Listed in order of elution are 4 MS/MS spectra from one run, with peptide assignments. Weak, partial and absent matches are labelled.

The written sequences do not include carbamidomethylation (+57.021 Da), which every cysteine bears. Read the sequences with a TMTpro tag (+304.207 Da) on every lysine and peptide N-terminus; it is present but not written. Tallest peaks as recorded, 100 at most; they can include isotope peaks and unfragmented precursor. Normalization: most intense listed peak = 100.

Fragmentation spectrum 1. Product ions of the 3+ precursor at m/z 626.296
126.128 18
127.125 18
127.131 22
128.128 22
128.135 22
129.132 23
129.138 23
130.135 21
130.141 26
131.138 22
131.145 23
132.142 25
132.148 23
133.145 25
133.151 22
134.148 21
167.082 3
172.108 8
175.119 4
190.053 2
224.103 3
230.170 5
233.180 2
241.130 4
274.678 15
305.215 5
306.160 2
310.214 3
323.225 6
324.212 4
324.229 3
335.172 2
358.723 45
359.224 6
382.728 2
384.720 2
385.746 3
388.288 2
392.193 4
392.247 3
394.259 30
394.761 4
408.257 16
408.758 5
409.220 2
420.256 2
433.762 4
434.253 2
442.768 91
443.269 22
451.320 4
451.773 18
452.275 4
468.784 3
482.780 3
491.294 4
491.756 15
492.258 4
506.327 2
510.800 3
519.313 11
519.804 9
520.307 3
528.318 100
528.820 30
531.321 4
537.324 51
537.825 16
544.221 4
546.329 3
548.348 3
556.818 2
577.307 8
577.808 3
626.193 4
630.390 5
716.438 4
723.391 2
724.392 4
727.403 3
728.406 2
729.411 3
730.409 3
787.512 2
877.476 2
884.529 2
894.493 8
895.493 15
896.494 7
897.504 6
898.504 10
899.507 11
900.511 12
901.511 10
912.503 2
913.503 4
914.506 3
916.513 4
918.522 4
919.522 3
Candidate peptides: no confident match
Precursor neutral mass: 1875.866 Da

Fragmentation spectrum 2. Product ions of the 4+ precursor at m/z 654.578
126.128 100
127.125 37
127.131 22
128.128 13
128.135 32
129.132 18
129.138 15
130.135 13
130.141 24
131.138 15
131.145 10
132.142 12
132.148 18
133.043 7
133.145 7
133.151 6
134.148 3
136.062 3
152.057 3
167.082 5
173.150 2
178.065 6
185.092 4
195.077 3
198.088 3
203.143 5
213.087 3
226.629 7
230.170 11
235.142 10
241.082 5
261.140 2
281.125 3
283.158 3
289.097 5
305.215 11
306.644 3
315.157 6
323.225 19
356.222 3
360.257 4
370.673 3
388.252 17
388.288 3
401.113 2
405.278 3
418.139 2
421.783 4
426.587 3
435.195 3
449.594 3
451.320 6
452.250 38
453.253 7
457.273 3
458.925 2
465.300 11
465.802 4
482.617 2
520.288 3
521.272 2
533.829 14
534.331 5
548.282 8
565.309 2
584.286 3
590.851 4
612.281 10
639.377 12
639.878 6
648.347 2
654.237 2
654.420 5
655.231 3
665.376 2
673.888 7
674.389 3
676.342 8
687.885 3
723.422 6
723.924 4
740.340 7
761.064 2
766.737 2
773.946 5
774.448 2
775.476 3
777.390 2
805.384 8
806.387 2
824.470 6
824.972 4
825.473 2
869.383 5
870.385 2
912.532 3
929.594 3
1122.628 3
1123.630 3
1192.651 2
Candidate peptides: no peptide assigned
Precursor neutral mass: 2614.283 Da

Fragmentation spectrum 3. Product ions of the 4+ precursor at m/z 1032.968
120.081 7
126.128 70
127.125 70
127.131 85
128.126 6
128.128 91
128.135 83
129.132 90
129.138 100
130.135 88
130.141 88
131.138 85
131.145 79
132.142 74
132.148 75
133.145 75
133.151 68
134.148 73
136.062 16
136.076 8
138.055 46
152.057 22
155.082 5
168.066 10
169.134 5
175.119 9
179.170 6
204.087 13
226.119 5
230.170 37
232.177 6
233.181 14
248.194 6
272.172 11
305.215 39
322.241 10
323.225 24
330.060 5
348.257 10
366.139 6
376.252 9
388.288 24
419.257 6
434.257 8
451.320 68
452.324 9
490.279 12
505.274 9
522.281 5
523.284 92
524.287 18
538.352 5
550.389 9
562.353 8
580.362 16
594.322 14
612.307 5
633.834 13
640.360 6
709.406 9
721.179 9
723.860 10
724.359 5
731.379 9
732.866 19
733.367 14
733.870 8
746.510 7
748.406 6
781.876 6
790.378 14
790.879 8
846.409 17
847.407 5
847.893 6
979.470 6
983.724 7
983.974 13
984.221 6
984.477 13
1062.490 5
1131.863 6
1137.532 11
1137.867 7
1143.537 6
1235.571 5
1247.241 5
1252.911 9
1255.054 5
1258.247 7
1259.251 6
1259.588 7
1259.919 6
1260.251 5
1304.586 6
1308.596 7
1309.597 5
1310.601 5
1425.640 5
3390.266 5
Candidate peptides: unidentified
Precursor neutral mass: 4127.843 Da

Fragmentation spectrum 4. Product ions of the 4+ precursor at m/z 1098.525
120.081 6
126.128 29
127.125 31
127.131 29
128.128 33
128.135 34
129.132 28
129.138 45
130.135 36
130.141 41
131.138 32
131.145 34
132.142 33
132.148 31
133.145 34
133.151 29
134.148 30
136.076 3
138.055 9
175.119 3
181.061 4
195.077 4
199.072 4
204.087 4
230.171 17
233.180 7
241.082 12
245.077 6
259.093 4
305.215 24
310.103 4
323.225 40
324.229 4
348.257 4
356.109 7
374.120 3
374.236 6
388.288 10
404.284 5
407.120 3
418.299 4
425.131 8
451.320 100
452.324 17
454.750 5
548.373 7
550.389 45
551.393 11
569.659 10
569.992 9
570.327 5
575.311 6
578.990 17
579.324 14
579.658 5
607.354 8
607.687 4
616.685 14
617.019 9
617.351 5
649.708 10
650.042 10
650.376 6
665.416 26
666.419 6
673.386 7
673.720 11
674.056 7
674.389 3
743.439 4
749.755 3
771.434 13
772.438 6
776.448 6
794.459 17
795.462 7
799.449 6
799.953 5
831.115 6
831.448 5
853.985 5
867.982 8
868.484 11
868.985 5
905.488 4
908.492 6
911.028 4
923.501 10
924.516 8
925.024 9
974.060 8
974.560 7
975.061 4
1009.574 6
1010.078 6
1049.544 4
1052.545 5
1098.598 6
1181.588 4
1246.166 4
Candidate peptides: unknown
Precursor neutral mass: 4390.071 Da

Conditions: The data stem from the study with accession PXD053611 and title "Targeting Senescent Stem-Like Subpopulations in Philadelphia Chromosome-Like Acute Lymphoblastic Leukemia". Sample source (organism): Mus musculus. Sample details: run type: fraction series; material: leukemia cells from xenograft; health: CRLF2-rearranged Ph-like B-cell acute lymphoblastic leukemia; treatment: ruxolitinib in vivo; extract: TiO2 phosphopeptide enrichment; mixed channels: ruxolitinib 0, 3, 7, 28, 56 days in two xenograft models; fraction: 12. Protease used: trypsin. Mass spectrometer: Q Exactive HF. Fragmentation method: HCD.